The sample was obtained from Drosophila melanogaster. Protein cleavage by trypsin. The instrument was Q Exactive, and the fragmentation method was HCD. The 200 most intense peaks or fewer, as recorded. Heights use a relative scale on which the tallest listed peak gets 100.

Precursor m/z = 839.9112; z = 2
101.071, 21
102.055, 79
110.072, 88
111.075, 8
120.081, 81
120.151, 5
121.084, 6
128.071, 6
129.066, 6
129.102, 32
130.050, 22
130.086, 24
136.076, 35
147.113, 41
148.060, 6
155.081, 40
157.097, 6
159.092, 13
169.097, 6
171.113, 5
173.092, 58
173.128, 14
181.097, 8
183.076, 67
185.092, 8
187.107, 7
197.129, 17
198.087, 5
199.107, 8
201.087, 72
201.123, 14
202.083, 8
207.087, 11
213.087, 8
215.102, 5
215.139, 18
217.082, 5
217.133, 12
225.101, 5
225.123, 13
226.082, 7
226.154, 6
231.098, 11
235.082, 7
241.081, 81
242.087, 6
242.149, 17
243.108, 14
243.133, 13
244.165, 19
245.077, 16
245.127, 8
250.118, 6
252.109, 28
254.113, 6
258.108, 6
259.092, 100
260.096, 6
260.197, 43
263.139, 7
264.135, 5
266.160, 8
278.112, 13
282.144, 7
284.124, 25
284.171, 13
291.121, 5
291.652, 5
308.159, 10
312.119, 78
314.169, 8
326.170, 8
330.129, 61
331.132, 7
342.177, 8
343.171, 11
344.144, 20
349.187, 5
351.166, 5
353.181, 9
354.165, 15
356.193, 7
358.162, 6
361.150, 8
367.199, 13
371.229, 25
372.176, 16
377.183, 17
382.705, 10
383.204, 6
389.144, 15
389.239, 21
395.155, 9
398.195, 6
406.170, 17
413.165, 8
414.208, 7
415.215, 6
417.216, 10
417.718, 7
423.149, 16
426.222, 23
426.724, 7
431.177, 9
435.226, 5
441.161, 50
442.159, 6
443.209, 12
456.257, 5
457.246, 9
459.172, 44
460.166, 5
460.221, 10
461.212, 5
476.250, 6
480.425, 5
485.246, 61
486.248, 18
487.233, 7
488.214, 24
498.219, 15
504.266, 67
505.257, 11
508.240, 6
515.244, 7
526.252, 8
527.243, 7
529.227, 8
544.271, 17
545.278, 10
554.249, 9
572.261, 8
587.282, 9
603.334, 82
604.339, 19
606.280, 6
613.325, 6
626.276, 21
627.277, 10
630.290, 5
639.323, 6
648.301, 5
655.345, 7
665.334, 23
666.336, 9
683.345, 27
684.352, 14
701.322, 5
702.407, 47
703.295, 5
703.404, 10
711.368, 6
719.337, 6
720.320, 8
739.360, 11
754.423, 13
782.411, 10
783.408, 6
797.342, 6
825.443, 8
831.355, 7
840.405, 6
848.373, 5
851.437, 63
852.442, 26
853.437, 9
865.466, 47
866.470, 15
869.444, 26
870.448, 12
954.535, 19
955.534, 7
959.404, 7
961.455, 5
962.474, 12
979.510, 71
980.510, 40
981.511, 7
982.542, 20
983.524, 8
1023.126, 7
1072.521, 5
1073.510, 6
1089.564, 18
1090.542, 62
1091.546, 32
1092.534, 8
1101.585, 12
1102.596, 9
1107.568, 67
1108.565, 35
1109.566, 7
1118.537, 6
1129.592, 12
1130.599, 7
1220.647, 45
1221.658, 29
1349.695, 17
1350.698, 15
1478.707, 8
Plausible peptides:
1. EAEEIQNYVVDELK, probability 0.99
Modified residues: none; Formula: C73H115N17O28; Matched intensity: 56%; Bond coverage: 12 of 13; Source protein: Cyclic GMP-AMP synthase-like protein (CG7194, Q9VSH0); Protein positions: 27-40; Protein's organism: Drosophila melanogaster; Observed mass: 1677.808 Da; Order taken from the database: E1-A2
Peak annotations:
  101.071 imm Q
  102.055 a1
  129.102 y1-H2O
  130.086 y1-NH3
  136.076 imm Y
  147.113 y1
  173.092 a2
  183.076 b2-H2O
  187.107 internal-VD-CO
  201.087 b2
  215.102 internal-VD
  215.139 internal-EI-CO
  217.082 internal-DE-CO
  225.123 internal-EI-H2O
  231.098 internal-EE-CO
  241.081 internal-EE-H2O
  242.087 internal-EE-H2O M+1
  242.149 internal-IQ
  243.108 internal-QN
  243.133 internal-EI
  245.077 internal-DE
  250.118 internal-NY-CO
  259.092 internal-EE
  260.096 internal-EE M+1
  260.197 y2
  263.139 internal-YV
  278.112 internal-NY
  312.119 b3-H2O
  314.169 internal-VVD
  330.129 b3
  331.132 b3 M+1
  344.144 internal-VDE
  354.165 internal-EEI-H2O
  356.193 internal-IQN
  358.162 internal-DEL
  371.229 y3-H2O
  372.176 internal-EEI
  377.183 internal-NYV
  389.239 y3
  406.170 internal-QNY
  431.177 a4
  441.161 b4-H2O
  459.172 b4
  476.250 internal-NYVV
  504.266 y4
  554.249 b5-H2O
  572.261 b5
  603.334 y5
  604.339 y5 M+1
  702.407 y6
  703.404 y6 M+1
  865.466 y7
  866.470 y7 M+1
  959.404 b8-H2O
  962.474 y8-NH3
  979.510 y8
  980.510 y8 M+1
  981.511 y8 M+2
  1089.564 y9-H2O
  1090.542 y9-NH3
  1091.546 y9-NH3 M+1
  1107.568 y9
  1108.565 y9 M+1
  1109.566 y9 M+2
  1220.647 y10
  1221.658 y10 M+1
  1349.695 y11
  1350.698 y11 M+1